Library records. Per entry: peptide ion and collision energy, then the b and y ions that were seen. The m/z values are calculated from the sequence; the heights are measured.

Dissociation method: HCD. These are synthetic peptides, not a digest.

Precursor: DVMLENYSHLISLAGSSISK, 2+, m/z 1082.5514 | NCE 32
147.113 174 y1
215.103 608 b2
234.145 782 y2
346.143 999 b3
347.229 217 y3
434.261 348 y4
459.227 391 b4
521.293 87 y5
578.314 565 y6
588.270 261 b5
649.352 608 y7
702.313 174 b6
762.436 217 y8
788.920 217 y15++
793.898 43 b14++
849.468 999 y9
853.441 130 y16++
865.376 261 b7
909.983 174 y17++
962.552 608 y10
975.504 304 y18++
1025.038 43 y19++
1075.636 348 y11
1089.467 174 b9
1202.551 434 b10
1212.695 391 y12
1299.727 521 y13
1315.635 434 b11
1462.790 130 y14
1576.833 130 y15
1586.788 43 b14
1705.875 43 y16

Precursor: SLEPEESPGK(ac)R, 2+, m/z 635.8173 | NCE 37
175.119 180 y1
201.123 819 b2
293.669 20 y5++
330.166 90 b3
345.224 20 y2
402.246 80 y3
471.238 619 y8++
499.299 839 y4
586.331 689 y5
715.373 609 y6
844.416 360 y7
941.469 999 y8
1070.511 80 y9

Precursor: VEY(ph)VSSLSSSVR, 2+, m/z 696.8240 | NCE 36
175.119 160 y1
229.118 549 b2
274.187 30 y2
361.219 50 y3
448.251 110 y4
472.148 739 b3
535.283 370 y5
571.216 40 b4
648.367 200 y6
735.400 370 y7
822.432 999 y8
921.500 390 y9
1164.530 300 y10
1293.572 20 y11